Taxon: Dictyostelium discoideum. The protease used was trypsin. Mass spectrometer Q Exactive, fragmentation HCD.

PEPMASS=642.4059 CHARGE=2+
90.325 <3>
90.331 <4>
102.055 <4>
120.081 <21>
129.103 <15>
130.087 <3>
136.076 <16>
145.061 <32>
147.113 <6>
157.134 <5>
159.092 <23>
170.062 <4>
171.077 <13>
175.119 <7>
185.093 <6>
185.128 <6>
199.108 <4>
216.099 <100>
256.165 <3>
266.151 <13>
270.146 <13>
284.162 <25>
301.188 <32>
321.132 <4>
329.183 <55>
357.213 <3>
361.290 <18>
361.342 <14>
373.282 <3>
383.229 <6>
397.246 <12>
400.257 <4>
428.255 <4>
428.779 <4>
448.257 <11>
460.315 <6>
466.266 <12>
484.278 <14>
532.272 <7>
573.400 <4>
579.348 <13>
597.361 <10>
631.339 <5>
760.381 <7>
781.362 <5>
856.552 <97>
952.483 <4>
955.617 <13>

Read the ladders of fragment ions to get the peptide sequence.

Charge 2+ and m/z 642.4059 put the neutral mass of the precursor at 1282.797 Da.

y ladder, starting at 19.018 for water plus a proton, read from the C-terminus:
y1 147.113: +128.095 = K
y3 373.282: +226.169 = maybe L/I + L/I
y4 460.315: +87.033 = S
y5 573.400: +113.085 = L/I
y 856.552: +283.152 = a gap that may be P + W (this step gives no order)
y 955.617: +99.065 = V
Mass difference, last y ion to MH+: 328.19 = an unassigned stretch

Stepping through the b ions from the N-terminus, beginning from a proton (1.007):
b2 145.061: +144.054 = a gap that may be G + S (this step gives no order)
b3 216.099: +71.038 = A
b4 329.183: +113.084 = L/I
b5 428.255: +99.072 = V

Reading, N- to C-terminus: [gap 144.054]ALV[gap 283.152]LS[gap 226.169]K (unresolved stretches are given as masses). I and L are not distinguished.

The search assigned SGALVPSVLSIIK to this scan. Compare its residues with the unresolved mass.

SG accounts for the 144.054 gap (calc. 144.053).
PSV accounts for the 283.152 gap (calc. 283.153).
II accounts for the 226.169 gap (calc. 226.168).
The whole peptide comes to 1282.786 Da, against 1282.797 measured.

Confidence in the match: very high, 99%
Assignments: y1-H2O = 129.103, y1-NH3 = 130.087, b2 = 145.061, y1 = 147.113, int(AL-CO) = 157.134, int(PS) = 185.093, int(AL) = 185.128, b3 = 216.099, int(VPS-H2O) = 266.151, int(VPS) = 284.162, a4 = 301.188, b4 = 329.183, y3 = 373.282, int(VPSV) = 383.229, int(LVPS) = 397.246, a5 = 400.257, b5 = 428.255, y8 2+ = 428.779, y4 = 460.315, int(PSVLS) = 484.278, y5 = 573.400, int(PSVLSI) = 597.361, y8 = 856.552, y9 = 955.617